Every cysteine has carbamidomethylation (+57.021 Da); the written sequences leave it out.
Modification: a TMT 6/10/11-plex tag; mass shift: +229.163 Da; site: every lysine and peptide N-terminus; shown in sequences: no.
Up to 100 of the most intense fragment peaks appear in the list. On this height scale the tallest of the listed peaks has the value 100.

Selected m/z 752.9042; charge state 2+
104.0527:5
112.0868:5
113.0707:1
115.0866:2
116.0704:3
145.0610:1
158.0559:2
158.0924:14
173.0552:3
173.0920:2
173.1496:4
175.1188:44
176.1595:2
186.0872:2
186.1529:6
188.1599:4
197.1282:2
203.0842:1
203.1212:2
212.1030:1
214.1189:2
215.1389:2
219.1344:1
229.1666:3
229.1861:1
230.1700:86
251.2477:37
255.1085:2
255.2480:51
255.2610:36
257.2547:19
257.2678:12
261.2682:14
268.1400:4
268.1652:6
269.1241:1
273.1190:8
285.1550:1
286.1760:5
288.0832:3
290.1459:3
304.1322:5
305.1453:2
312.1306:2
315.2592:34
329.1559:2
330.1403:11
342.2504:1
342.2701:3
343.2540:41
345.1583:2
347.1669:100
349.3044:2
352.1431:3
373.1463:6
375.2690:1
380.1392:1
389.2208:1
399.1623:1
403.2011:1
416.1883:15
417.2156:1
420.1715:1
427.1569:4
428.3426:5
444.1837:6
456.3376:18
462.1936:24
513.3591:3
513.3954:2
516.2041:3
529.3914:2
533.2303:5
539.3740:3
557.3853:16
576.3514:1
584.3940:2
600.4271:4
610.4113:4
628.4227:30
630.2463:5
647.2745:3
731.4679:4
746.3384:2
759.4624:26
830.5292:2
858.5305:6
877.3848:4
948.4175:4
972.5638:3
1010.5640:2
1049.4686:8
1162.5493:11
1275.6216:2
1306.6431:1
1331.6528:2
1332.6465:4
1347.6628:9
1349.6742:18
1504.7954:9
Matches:
1) IITAMVNAN(deam)GDR (confident)
PTMs: deamidation on N9 | Molecular formula: C60[13C]4H110N17[15N]O21S | Calculated mass: 1503.7918 Da | Mass error: +1.3 ppm | Explained intensity: 66% | Bonds covered: 11 of 11 | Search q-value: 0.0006 | Protein match: protein-glutamine gamma-glutamyltransferase (A0A3Q2CZ39) | Protein positions: 218-229 | Measured neutral mass: 1503.794 Da | Residues the ladder does not order: none
Annotated peaks:
m/z 175.12: y1
m/z 290.15: y2
m/z 347.17: y3
m/z 462.19: y4
m/z 533.23: y5
m/z 647.27: y6
m/z 746.34: y7
m/z 877.38: y8
m/z 948.42: y9
m/z 1049.47: y10
m/z 1162.55: y11
m/z 343.25: b1
m/z 456.34: b2
m/z 557.39: b3
m/z 628.42: b4
m/z 759.46: b5
m/z 858.53: b6
m/z 158.09: y1-NH3
m/z 273.12: y2-NH3
m/z 329.16: y3-H2O
m/z 330.14: y3-NH3
m/z 444.18: y4-H2O
m/z 516.20: y5-NH3
m/z 630.25: y6-NH3
m/z 539.37: b3-H2O
m/z 610.41: b4-H2O
m/z 315.26: a1
m/z 428.34: a2
m/z 529.39: a3
m/z 600.43: a4
m/z 731.47: a5
m/z 1504.80: prec
m/z 145.06: internal N(deam)G-CO
m/z 173.06: internal N(deam)G
m/z 173.09: internal TA
m/z 186.09: internal NA
m/z 197.13: internal IT-H2O
m/z 203.08: internal AM
m/z 214.12: internal VN
m/z 215.14: internal IT
m/z 268.17: internal ITA-H2O
m/z 285.16: internal VNA
m/z 286.18: internal ITA
m/z 288.08: internal N(deam)GD
m/z 304.13: internal TAM
m/z 345.16: internal MVN
m/z 403.20: internal TAMV
m/z 417.22: internal ITAM
m/z 104.05: Imm-M
m/z 112.09: Imm-R-NH3
m/z 230.17: intact tag

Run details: The sample is from Cyprinodon variegatus. The sample: run type: fraction series; material: liver; sex: male; TMT mix: 5 ethinyl estradiol 100 ng/L pools and 5 solvent control (DMSO) pools; time: 7 days exposure. Digestion enzyme: trypsin. The mass spectrometer was LTQ Orbitrap Elite.